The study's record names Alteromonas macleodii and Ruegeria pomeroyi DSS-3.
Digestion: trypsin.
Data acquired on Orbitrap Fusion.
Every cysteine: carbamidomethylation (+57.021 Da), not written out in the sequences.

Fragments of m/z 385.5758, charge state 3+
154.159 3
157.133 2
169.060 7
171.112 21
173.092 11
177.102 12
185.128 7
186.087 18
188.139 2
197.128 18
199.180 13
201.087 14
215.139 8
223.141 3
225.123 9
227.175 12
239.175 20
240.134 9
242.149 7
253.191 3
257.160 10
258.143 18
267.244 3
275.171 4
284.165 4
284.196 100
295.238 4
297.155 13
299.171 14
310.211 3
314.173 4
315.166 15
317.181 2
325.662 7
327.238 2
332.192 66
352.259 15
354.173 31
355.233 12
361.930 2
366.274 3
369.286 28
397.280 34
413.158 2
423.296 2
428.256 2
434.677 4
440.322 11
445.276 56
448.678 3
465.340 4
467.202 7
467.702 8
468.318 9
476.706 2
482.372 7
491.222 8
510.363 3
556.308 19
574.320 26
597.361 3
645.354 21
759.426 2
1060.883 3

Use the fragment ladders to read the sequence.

Precursor (3+) at m/z 385.5758: neutral mass 1153.706 Da.

Beginning at water plus a proton (19.018), read the y ions from the C-terminus:
y2 275.171: +256.153 = a gap that may be K + Q (this step gives no order)
y3 332.192: +57.021 = G
y4 445.276: +113.084 = L/I
y5 574.320: +129.044 = E
y6 645.354: +71.034 = A
Interval from the last y ion to the full peptide (MH+): 509.36 = residues left unassigned

With a proton (1.007) as the starting point, the b ladder from the N-terminus reads:
b2 171.112: +170.105 = a gap that may be A + V, or G + L/I (this step gives no order)
b3 284.196: +113.084 = L/I
b4 397.280: +113.084 = L/I
b5 510.363: +113.083 = L/I

What the steps support is [gap 170.105]LLLAELG[gap 256.153]; they leave the rest open. Leu and Ile weigh the same, so both are written L.

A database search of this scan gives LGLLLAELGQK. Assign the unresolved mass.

LG accounts for the 170.105 gap (calc. 170.106).
QK accounts for the 256.153 gap (calc. 256.154).
Its calculated mass is 1153.707 Da, and the precursor gives 1153.706.

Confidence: very strong
Peak identities: {"internal LA-28": 157.133, "b2": 171.112, "internal AE-28": 173.092, "internal LA": 185.128, "internal GQ": 186.087, "internal LL-28": 199.180, "internal AE": 201.087, "y4^2": 223.141, "internal LL": 227.175, "y2-18": 257.160, "y2-17": 258.143, "y2": 275.171, "b3": 284.196, "internal LGQ": 299.171, "y6-18^2": 314.173, "y3-17": 315.166, "y3": 332.192, "a4": 369.286, "b4": 397.280, "y4": 445.276, "a5": 482.372, "b5": 510.363, "y5-18": 556.308, "y5": 574.320, "y6": 645.354}